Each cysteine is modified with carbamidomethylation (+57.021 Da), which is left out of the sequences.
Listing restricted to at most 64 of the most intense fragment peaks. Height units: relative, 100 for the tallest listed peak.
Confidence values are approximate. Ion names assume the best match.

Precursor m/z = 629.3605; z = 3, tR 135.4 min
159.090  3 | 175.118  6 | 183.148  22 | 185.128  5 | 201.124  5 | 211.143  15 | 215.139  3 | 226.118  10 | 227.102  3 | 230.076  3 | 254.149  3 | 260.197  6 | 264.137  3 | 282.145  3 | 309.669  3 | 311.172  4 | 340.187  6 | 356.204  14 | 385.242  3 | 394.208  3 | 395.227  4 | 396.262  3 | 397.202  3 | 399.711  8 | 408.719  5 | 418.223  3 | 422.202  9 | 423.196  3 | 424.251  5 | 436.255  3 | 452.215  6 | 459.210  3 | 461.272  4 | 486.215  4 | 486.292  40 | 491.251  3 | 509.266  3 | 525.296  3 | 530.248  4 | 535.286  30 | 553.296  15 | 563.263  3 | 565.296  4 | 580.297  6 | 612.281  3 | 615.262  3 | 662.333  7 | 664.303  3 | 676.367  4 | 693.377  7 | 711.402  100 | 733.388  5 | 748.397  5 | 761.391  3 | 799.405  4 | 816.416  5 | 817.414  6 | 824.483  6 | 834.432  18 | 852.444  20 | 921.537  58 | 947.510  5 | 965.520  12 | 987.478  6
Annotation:
ion	m/z
internal LP-CO	183.148
internal LP	211.143
internal TI	215.139
internal PQ	226.118
b_2	227.102
y_2	260.197
internal PVN	311.172
internal PEL	340.187
y_6^2	356.204
b_4-H2O	422.202
internal PVNL	424.251
internal PIPQ	436.255
internal PQPE	452.215
y_8^2	461.272
y_4	486.292
b_5-H2O	535.286
b_5	553.296
internal PQPEL	565.296
y_6	711.402
b_7-H2O	733.388
y_7	824.483
b_8-H2O	834.432
b_8	852.444
y_8	921.537
b_9-H2O	947.510
b_9	965.520
Putative IDs:
1. EPVNLPTTIPIPQPELK (confidence 99%)
Modifications: none
Monoisotopic mass: 1885.0561 Da
Bond coverage: 8 of 16
Precursor neutral mass: 1885.060 Da

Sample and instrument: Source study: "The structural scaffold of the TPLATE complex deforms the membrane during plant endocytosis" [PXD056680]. Sample: Arabidopsis thaliana. The study determines the structure and flexibility of the plant TPLATE endocytic complex by integrative structural approaches including crosslinking mass spectrometry. enzyme=trypsin.